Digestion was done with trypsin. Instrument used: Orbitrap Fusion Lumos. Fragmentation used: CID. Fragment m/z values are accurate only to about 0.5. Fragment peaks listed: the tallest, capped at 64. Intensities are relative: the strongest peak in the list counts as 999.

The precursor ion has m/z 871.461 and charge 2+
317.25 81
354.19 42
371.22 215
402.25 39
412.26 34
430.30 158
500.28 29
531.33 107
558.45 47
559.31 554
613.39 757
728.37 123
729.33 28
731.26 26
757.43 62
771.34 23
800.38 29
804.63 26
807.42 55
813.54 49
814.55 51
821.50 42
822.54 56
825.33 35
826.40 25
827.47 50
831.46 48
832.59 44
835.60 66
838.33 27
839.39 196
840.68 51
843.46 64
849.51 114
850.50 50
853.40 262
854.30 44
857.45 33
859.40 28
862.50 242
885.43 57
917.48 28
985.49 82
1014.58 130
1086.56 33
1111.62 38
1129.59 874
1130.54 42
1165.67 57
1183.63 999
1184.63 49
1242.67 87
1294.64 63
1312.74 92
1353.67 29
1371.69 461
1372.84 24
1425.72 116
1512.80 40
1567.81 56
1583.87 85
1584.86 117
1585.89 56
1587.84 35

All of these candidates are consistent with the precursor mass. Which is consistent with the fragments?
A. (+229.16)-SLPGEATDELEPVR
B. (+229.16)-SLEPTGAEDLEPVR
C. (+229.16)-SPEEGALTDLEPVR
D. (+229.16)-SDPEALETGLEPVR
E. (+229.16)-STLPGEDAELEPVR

Select B ((+229.16)-SLEPTGAEDLEPVR).

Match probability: 99%
Ions assigned:
m/z 371.22: y3
m/z 500.28: y4
m/z 613.39: y5
m/z 728.37: y6
m/z 857.45: y7
m/z 985.49: y9
m/z 1086.56: y10
m/z 1183.63: y11
m/z 1312.74: y12
m/z 1425.72: y13
m/z 317.25: b1
m/z 430.30: b2
m/z 559.31: b3
m/z 757.43: b5
m/z 814.55: b6
m/z 885.43: b7
m/z 1014.58: b8
m/z 1129.59: b9
m/z 1242.67: b10
m/z 1371.69: b11
m/z 1567.81: b13
m/z 354.19: y3-NH3
m/z 839.39: y7-H2O
m/z 1165.67: y11-H2O
m/z 1294.64: y12-H2O
m/z 412.26: b2-H2O
m/z 1111.62: b9-H2O
m/z 1353.67: b11-H2O
m/z 402.25: a2
m/z 531.33: a3
m/z 862.50: p-H2O++
m/z 729.33: y6 M+1
m/z 1130.54: b9 M+1
m/z 1184.63: y11 M+1
m/z 1372.84: b11 M+1